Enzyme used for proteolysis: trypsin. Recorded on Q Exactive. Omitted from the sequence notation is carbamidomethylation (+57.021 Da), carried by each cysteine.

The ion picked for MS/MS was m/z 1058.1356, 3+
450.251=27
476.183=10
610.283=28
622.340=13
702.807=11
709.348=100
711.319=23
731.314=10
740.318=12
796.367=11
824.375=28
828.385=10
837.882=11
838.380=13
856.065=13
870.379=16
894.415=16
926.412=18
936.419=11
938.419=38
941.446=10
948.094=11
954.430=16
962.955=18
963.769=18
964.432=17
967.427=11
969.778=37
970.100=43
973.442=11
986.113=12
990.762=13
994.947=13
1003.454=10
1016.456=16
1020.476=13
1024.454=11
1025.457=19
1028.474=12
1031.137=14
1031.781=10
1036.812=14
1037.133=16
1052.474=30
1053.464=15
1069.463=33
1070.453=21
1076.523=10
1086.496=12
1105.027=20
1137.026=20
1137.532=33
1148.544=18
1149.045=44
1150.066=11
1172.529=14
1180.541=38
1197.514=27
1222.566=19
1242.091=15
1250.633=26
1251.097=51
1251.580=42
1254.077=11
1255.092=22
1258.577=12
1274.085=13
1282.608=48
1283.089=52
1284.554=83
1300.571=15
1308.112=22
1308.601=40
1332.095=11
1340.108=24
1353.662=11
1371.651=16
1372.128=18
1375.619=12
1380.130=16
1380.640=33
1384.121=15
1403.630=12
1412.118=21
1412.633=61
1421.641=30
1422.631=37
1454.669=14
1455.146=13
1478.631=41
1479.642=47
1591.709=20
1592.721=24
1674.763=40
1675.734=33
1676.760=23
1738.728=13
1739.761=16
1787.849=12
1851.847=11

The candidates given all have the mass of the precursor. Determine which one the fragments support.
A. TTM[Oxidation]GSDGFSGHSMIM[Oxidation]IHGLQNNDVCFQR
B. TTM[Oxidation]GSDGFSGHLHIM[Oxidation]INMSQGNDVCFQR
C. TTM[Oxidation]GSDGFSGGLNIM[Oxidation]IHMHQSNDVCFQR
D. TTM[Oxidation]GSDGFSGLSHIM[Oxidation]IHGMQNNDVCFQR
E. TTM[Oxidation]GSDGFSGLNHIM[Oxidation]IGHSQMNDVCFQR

E.

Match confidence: confident, 99%
Peak labels:
  450.251 y3 +FQR
  610.283 y4 +C
  709.348 y5 +V
  824.375 y6 +D
  938.419 y7 +N
  1069.463 y8 +M
  1197.514 y9 +Q
  1284.554 y10 +S
  711.319 y11^2 +H
  1478.631 y12 +G
  1591.709 y13 +I
  796.367 y13^2
  1738.728 y14 +M[Oxidation]
  1851.847 y15 +I
  926.412 y15^2
  994.947 y16^2 +H
  1137.026 y19^2 +GLN
  1180.541 y20^2 +S
  1254.077 y21^2 +F
  1282.608 y22^2 +G
  1340.108 y23^2 +D
  1412.118 y25^2 +GS
  990.762 y26^3 +M[Oxidation]
  1024.454 y27^3 +T
  1070.453 b11
  1052.474 b20^2
  731.314 y12-17^2
  1674.763 y14-64
  1787.849 y15-64
  962.955 y16-64^2
  1105.027 y19-64^2
  1148.544 y20-64^2
  1274.085 y22-17^2
  1308.112 y23-64^2
  1380.130 y25-64^2
  1403.630 y25-17^2
  476.183 b5-18
  1676.760 b16-18
  936.419 b18-17^2
  1137.532 y19^2 iso1
  1149.045 y20-64^2 iso1
  1380.640 y25-64^2 iso1
  1479.642 y12 iso1
  1592.721 y13 iso1